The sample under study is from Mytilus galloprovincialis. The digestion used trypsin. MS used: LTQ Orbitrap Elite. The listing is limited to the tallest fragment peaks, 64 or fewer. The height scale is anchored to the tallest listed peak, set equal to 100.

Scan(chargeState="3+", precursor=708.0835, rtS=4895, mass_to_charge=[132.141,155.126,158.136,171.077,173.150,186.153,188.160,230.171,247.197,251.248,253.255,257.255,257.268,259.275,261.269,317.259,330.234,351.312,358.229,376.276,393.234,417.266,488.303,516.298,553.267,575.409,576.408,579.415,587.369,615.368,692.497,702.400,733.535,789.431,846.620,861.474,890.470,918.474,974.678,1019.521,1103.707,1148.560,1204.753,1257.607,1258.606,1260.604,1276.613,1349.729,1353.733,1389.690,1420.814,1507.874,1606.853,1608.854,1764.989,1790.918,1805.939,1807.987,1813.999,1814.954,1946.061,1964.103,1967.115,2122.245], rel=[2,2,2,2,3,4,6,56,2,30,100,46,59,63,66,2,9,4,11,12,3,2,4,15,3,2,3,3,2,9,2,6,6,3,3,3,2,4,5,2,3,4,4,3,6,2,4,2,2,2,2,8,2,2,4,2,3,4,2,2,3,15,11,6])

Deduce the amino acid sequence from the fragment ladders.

Taking the precursor at m/z 708.0835 with its charge of 3+, we get a neutral mass of 2121.229 Da.

From a start of water plus a proton (19.018), the y ions read from the C-terminal end:
y1 376.276: +357.258 = K(+229.16)
y2 733.535: +357.259 = K(+229.16)
y3 846.620: +113.085 = L/I
y4 974.678: +128.058 = Q
y5 1103.707: +129.029 = E
y ion 1507.874: +404.167 = a gap that this step does not resolve
Subtracting the last y ion from MH+: 614.36 = a gap that this step does not resolve

b ladder from the N-terminus, baseline proton = 1.007:
b1 358.229: +357.222 = Q with the terminal +229.16
b3 516.298: +158.069 = a gap (could be A + S, or G + T, in either order)
b4 615.368: +99.070 = V
b5 702.400: +87.032 = S
b6 789.431: +87.031 = S
b7 918.474: +129.043 = E
b8 1019.521: +101.047 = T
b9 1148.560: +129.039 = E
b10 1276.613: +128.053 = Q
From: last b ion; to: whole peptide (MH+ - H2O); difference: 827.61 = a gap that this step does not resolve

Together the steps give [TMT6plex]-Q[158.069]VSSETEQLK[TMT6plex]K[TMT6plex], with each open stretch written as its mass. L = Leu or Ile.

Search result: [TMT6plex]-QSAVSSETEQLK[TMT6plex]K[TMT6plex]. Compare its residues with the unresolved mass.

SA accounts for the 158.069 gap (calc. 158.069).
The peptide's calculated mass is 2121.225 Da.

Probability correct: 99%
Fragment matches:
376.276 y1 +K[TMT6plex]
733.535 y2 +K[TMT6plex]
846.620 y3 +L
974.678 y4 +Q
1103.707 y5 +E
1507.874 y9
358.229 b1 +[TMT6plex]-Q
516.298 b3 +SA
615.368 b4 +V
702.400 b5 +S
789.431 b6 +S
918.474 b7 +E
1019.521 b8 +T
1148.560 b9 +E
1276.613 b10 +Q
1258.606 b10-H2O
330.234 a1
417.266 a2
488.303 a3
587.369 a4
2122.245 p
230.171 intact tag